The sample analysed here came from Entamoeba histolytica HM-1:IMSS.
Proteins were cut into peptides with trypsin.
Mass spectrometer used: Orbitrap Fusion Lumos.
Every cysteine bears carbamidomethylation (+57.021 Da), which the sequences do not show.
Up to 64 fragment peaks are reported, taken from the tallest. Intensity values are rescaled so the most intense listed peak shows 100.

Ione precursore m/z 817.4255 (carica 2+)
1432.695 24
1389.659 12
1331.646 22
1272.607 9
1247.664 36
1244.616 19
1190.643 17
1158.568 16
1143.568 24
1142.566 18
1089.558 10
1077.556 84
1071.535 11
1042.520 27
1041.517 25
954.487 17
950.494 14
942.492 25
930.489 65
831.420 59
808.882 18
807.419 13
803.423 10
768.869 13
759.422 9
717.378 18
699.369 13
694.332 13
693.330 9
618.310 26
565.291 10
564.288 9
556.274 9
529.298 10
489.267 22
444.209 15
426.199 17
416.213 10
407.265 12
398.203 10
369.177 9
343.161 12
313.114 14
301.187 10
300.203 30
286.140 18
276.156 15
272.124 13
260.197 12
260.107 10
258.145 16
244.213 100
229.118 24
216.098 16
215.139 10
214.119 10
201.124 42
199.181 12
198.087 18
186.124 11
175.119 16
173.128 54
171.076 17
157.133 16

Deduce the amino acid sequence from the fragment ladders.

Neutral precursor mass: 1632.836 Da, from m/z 817.4255 at charge 2+.

For the y series, read from the C-terminus and start from water plus a proton (19.018):
y2 276.156: +257.138 = a gap, perhaps E + K, or R + T
y4 489.267: +213.111 = a gap, perhaps G + R, or N + V
y5 618.310: +129.043 = E
y6 717.378: +99.068 = V
y7 831.420: +114.042 = N
y8 930.489: +99.069 = V
y9 1077.556: +147.067 = F
y10 1190.643: +113.087 = L/I
y11 1247.664: +57.021 = G
Beyond the last y ion, up to the whole peptide (MH+): 386.18 = unidentified residues

The b ions, taken from the N-terminus, build up from a proton (1.007):
b2 229.118: +228.111 = a gap, perhaps D + L/I, or E + V, or M + P
b3 286.140: +57.022 = G
b5 444.209: +158.069 = a gap, perhaps A + S, or G + T
b ion 803.423: +359.214 = unidentified residues

The complement of y 1247.664 lies 101.05 from b 286.140: T

That gives {228.111}GTGLFVNVE{213.111}{257.138}; these steps do not settle the rest. L is written for L/I.

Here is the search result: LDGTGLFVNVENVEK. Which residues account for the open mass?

228.111 = LD (calculated 228.111)
213.111 = NV (calculated 213.111)
257.138 = EK (calculated 257.138)
The whole peptide comes to 1632.836 Da, against 1632.836 measured.

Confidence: confident
Explained peaks:
m/z 198.087: int GTG-H2O
m/z 201.124: a(2)
m/z 216.098: int GTG
m/z 229.118: b(2)
m/z 258.145: a(3)
m/z 276.156: y(2)
m/z 286.140: b(3)
m/z 343.161: int NVE
m/z 369.177: b(4)-H2O
m/z 416.213: y(7) 2+
m/z 426.199: b(5)-H2O
m/z 444.209: b(5)
m/z 489.267: y(4)
m/z 618.310: y(5)
m/z 699.369: y(6)-H2O
m/z 717.378: y(6)
m/z 803.423: b(8)
m/z 831.420: y(7)
m/z 930.489: y(8)
m/z 1077.556: y(9)
m/z 1190.643: y(10)
m/z 1247.664: y(11)